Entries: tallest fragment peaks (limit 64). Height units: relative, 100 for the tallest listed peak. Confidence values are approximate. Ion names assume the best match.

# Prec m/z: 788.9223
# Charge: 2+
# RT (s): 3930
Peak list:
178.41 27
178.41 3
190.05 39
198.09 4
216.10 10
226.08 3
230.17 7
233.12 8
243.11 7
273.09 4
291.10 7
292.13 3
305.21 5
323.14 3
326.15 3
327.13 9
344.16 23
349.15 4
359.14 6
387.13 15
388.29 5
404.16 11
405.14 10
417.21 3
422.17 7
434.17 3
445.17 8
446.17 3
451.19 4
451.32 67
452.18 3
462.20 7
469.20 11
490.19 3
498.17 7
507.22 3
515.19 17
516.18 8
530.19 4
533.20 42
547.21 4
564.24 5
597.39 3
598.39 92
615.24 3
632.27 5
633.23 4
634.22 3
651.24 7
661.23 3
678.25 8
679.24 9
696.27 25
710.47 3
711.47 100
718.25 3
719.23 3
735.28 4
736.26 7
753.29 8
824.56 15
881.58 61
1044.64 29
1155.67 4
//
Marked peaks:
451.32  y1 +K(tmtpro)
598.39  y2 +F
711.47  y3 +L
824.56  y4 +I
881.58  y5 +G
1044.64  y6 +Y
190.05  b1 +(ac)-M(ox)
291.10  b2 +T
405.14  b3 +N
533.20  b4 +Q
696.27  b5 +Y
753.29  b6 +G
1155.67  y7-NH3
273.09  b2-H2O
387.13  b3-H2O
469.20  b4-CH4SO
515.19  b4-H2O
516.18  b4-NH3
632.27  b5-CH4SO
678.25  b5-H2O
679.24  b5-NH3
735.28  b6-H2O
736.26  b6-NH3
198.09  internal TN-H2O
216.10  internal TN
243.11  internal NQ
292.13  internal QY
326.15  internal TNQ-H2O
344.16  internal TNQ
349.15  internal QYG
507.22  internal TNQY
305.21  tag ion
Ranked matches:
* (ac)-M(ox)TNQYGILFK(tmtpro) - very strong, 99%
Molecular formula: C66[13C]7H114N14[15N]2O20S
Theoretical neutral mass: 1575.8292 Da
Precursor mass error: +0.6 ppm
Matched intensity: 79%
Source protein: Superkiller complex protein 8 (SKIC8, Q9GZS3)

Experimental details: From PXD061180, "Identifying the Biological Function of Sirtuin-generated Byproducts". Sample from Homo sapiens. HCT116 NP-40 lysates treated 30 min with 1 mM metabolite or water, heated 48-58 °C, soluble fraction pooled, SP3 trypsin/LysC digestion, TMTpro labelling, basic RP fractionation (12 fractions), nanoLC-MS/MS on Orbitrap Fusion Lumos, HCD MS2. Conditions of this sample: strain: HCT116; material: cell lysate; extract: soluble fraction after 48-58 °C heat gradient; multiplexed treatments: water control, O-acetyl-ADP-ribose, ADP-ribose, nicotinamide, NAD, AMP (1 mM each). Peptides were produced with trypsin as the protease. Precursors were fragmented using HCD; instrument: Orbitrap Fusion Lumos.